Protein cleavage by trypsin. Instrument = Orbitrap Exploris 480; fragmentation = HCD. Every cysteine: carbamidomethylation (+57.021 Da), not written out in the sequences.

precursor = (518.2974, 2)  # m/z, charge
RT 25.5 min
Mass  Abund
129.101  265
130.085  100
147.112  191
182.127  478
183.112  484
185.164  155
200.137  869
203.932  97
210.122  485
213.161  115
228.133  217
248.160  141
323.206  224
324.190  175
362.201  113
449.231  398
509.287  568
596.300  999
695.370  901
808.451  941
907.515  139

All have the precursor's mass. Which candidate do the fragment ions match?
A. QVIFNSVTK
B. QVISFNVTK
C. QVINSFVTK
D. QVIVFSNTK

Choice D (QVIVFSNTK).

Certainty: 0.99
Peak annotations:
147.112,y1+
248.160,y2+
362.201,y3+
449.231,y4+
596.300,y5+
695.370,y6+
808.451,y7+
907.515,y8+
228.133,b2+
129.101,y1-H2O+
130.085,y1-NH3+
210.122,b2-H2O+
323.206,b3-H2O+
324.190,b3-NH3+
200.137,a2+
509.287,precursor-H2O++